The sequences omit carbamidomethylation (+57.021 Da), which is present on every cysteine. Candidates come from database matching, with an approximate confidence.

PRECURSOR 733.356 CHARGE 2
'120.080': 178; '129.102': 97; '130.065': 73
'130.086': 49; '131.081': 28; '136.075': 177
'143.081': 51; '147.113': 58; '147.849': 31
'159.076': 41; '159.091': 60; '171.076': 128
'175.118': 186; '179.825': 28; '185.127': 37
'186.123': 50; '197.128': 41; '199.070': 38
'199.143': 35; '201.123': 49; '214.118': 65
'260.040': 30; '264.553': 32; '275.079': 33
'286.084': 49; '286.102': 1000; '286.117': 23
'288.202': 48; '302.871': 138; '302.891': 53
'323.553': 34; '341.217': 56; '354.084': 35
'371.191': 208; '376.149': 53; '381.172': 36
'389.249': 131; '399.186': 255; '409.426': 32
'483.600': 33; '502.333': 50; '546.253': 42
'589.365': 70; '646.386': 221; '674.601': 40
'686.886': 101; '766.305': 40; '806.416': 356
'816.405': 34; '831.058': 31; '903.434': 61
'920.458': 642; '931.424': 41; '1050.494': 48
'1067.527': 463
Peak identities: 175.118 y1, 288.202 y2, 389.249 y3, 502.333 y4, 589.365 y5, 646.386 y6, 806.416 y7, 920.458 y8, 1067.527 y9, 171.076 b2, 286.102 b3, 399.186 b4, 546.253 b5, 903.434 y8-NH3, 1050.494 y9-NH3, 381.172 b4-H2O, 143.081 a2, 371.191 a4, 201.123 int SL, 275.079 int NC, 120.080 imm(F)
First choice: (+26)-SGDLFNCGSLTIR, 0.80 / none of these, 0.20
Observed mass: 1464.697 Da

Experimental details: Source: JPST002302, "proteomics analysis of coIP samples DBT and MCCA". The specimen is from Mus musculus. Experimental condition: treatment: anti-DBT antibody pull-down. Peptides were produced with trypsin as the protease. Peptides were fragmented with HCD and the spectra were recorded on Q Exactive.